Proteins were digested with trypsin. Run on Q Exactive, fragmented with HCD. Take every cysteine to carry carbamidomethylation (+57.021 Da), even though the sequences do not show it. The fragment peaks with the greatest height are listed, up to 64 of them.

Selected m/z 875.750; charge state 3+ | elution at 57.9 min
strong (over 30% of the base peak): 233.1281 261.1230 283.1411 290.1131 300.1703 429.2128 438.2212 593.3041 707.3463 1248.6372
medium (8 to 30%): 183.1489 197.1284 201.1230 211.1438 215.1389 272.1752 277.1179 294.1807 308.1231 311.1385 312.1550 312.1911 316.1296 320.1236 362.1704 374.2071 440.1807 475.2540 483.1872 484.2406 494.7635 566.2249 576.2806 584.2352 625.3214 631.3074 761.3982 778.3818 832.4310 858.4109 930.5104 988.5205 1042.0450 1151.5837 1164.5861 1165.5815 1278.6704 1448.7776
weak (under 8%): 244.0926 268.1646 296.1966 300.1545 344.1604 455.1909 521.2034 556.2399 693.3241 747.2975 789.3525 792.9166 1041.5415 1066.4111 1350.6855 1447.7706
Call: GSYFEYFGDPLTPYLPANPSSFR, probability 99%
PTMs: none | Formula: C125H169N27O36 | Calculated mass: 2624.2224 Da | Intensity explained: 49% | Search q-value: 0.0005 | Observed mass: 2624.228 Da
Marked peaks:
mz,ion
283.1411,int. PAN
290.1131,b3-H2O
294.1807,int. PLT-H2O
308.1231,b3
312.1911,int. PLT
320.1236,int. FGD
344.1604,int. TPY-H2O
362.1704,int. TPY
374.2071,int. PYL
429.2128,y8-H2O²⁺
438.2212,y8²⁺
440.1807,int. YFE
455.1909,b4
475.2540,int. LTPY
483.1872,int. YFGD
494.7635,y9²⁺
556.2399,a5
566.2249,b5-H2O
576.2806,y5-NH3
584.2352,b5
593.3041,y5
707.3463,y6
747.2975,b6
778.3818,y7
858.4109,y8-NH3
988.5205,y9
1066.4111,b9
1151.5837,y10
1248.6372,y11